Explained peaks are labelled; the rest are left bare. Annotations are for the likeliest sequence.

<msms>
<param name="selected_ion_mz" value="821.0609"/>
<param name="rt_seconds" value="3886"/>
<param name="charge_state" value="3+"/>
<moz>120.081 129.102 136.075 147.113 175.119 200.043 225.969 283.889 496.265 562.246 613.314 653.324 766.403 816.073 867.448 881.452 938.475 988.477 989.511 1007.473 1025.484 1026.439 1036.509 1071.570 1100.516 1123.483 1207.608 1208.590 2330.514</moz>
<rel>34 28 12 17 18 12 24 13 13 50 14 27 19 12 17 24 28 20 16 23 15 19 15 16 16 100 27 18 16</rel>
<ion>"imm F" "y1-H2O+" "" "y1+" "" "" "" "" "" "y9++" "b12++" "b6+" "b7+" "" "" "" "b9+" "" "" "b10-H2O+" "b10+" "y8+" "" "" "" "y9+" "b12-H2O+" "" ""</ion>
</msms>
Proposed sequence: HSTVLDIGDSLSIPDEFTEEEK
Confidence: fairly confident
PTMs: none
Formula: C106H165N25O42
Calculated monoisotopic mass: 2460.1544 Da
Error: +2.6 ppm
Bond coverage: 8 of 21

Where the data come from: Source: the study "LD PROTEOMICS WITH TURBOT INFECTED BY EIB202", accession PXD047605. Taxon: Scophthalmus maximus. Sample conditions: material: liver lipid droplets; time: 48 hours post-injection; treatment: PBS injection (control). The enzyme used for digestion was trypsin. Acquisition details: instrument Q Exactive HF, fragmentation HCD.